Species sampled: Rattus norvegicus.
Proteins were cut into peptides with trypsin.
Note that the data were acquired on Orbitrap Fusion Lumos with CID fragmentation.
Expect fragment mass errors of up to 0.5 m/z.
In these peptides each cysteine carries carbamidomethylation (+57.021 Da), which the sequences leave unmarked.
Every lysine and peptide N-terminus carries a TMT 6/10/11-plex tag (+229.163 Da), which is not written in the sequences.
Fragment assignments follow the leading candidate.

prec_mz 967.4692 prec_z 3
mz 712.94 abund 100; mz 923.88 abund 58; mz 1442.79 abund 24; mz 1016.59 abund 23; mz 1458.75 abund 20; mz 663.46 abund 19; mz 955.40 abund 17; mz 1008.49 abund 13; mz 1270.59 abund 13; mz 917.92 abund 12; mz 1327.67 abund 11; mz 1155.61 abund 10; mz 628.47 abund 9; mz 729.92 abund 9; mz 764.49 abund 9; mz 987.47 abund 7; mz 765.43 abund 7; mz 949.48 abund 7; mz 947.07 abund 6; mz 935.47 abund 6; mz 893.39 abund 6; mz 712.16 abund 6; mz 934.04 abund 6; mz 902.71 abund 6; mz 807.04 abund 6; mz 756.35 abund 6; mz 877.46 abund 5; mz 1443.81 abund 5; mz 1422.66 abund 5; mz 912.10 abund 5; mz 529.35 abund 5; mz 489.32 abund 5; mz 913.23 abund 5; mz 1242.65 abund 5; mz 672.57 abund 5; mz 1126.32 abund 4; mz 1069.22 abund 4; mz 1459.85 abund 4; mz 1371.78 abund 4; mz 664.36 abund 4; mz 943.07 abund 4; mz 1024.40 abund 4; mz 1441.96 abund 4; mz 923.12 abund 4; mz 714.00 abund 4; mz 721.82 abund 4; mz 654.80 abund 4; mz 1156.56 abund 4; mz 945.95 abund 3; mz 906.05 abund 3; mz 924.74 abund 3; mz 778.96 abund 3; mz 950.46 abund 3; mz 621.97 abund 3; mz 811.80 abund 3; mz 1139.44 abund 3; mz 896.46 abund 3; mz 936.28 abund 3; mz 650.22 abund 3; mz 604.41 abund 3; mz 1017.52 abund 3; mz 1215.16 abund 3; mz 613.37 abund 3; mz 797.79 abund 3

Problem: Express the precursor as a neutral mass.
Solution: Mass (neutral) 2899.386 Da, computed as (m/z − 1.00728) × 3.

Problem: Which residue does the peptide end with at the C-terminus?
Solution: It is leucine or isoleucine (L/I).

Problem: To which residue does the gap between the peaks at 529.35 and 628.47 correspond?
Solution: The gap amounts to 99.12; the matching residue is valine (V) at residue mass 99.07.

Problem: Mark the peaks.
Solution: 489.32 [y2], 604.41 [y3], 764.49 [y4], 1008.49 [y6], 1155.61 [y7], 1270.59 [y8], 1371.78 [y9], 1458.75 [y10], 729.92 [y10 2+], 943.07 [y14 2+], 529.35 [b3], 628.47 [b4], 1016.59 [b7], 1242.65 [b9], 672.57 [b10 2+], 1442.79 [b11], 947.07 [b15 2+], 1069.22 [b17 2+], 663.46 [b10-H2O 2+], 712.94 [b11-H2O 2+], 1017.52 [b7 isotope], 1156.56 [y7 isotope], 1443.81 [b11 isotope], 1459.85 [y10 isotope]

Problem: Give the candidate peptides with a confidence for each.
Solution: TVVVNCNPETVSTDFDECDKL (secure)

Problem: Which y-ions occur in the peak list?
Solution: y2, y3, y4, y6, y7, y8, y9, y10 and y14.

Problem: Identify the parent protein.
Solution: Carbamoyl-phosphate synthase [ammonia], mitochondrial (Cps1, P07756), residues 1010 to 1030.

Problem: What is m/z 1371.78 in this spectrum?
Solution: m/z: 1371.78 | Ion: y9 | Description: the last 9 residues (TDFDECDKL), charge 1+